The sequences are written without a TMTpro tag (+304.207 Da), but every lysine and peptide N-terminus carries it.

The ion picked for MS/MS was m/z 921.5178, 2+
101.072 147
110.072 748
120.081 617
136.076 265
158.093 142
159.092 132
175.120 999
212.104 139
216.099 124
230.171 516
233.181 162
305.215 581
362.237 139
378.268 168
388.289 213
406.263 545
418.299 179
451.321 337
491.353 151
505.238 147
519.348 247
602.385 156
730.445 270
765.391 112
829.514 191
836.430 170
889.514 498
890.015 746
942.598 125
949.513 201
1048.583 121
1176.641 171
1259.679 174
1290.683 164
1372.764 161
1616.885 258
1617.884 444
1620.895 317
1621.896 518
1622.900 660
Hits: {"TLM(ox)QVLAFLSQDR": "near certain"}
Modified residues: oxidation on M3; Formula: C75[13C]7H137N19[15N]2O24S; Monoisotopic mass: 1841.0042 Da; Matched intensity: 56%; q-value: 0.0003; Precursor neutral mass: 1841.021 Da; Residues the ladder does not order: F8-L9, S10-D12
Peak identities:
175.120 → y1
505.238 → y4
765.391 → y6
836.430 → y7
949.513 → y8
1048.583 → y9
1176.641 → y10
406.263 → b1
519.348 → b2
158.093 → y1-NH3
1259.679 → y11-CH4SO
1372.764 → y12-CH4SO
602.385 → b3-CH4SO
730.445 → b4-CH4SO
829.514 → b5-CH4SO
942.598 → b6-CH4SO
378.268 → a1
491.353 → a2
889.514 → parent-CH4SO 2+
101.072 → Imm-Q
120.081 → Imm-F
305.215 → tag ion
890.015 → parent-CH4SO 2+ M+1

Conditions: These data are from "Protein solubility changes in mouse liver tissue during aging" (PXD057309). Organism of origin: Mus musculus. Recorded for this sample: run type: fraction series; material: liver; fraction: 22. Cleaved with trypsin. Setup: Orbitrap Exploris 480, HCD.